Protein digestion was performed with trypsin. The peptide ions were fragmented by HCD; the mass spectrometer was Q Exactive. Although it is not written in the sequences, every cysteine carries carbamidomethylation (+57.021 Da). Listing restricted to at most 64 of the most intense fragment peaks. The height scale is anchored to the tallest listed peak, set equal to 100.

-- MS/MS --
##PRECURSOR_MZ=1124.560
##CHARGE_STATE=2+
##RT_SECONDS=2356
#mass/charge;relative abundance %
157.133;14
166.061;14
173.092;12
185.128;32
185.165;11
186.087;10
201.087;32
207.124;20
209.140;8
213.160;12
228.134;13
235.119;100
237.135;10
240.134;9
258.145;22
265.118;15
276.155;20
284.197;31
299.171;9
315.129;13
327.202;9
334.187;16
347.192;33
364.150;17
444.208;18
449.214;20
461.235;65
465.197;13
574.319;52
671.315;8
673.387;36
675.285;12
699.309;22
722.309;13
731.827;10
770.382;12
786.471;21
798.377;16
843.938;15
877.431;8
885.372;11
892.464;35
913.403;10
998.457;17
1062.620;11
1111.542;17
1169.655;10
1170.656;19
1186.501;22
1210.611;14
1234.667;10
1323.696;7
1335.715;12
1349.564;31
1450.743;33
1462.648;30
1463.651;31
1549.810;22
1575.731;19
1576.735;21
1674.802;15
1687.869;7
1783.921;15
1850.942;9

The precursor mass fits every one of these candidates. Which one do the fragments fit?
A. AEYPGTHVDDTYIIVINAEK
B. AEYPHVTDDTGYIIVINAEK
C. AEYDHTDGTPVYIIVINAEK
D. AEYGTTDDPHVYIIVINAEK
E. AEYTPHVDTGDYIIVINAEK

E, AEYTPHVDTGDYIIVINAEK.

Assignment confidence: confident
Ions assigned: 173.092 a2, 185.165 int IV-CO, 186.087 int NA, 201.087 b2, 207.124 int PH-CO, 209.140 int HV-CO, 213.160 int IV, 228.134 int IN, 235.119 int PH, 237.135 int HV, 258.145 y2-H2O, 265.118 int YT, 276.155 y2, 299.171 int INA, 315.129 int NAE, 327.202 int VIN, 334.187 int PHV, 347.192 y3, 364.150 b3, 444.208 y4-NH3, 449.214 int PHVD, 461.235 y4, 465.197 b4, 574.319 y5, 671.315 a6, 673.387 y6, 675.285 b12²⁺, 699.309 b6, 731.827 b13²⁺, 770.382 a7, 786.471 y7, 798.377 b7, 843.938 y15²⁺, 892.464 y16²⁺, 913.403 b8, 1062.620 y9, 1186.501 b11, 1234.667 y11, 1335.715 y12, 1349.564 b12, 1450.743 y13, 1462.648 b13, 1463.651 b13 isotope, 1549.810 y14, 1575.731 b14, 1576.735 b14 isotope, 1674.802 b15, 1783.921 y16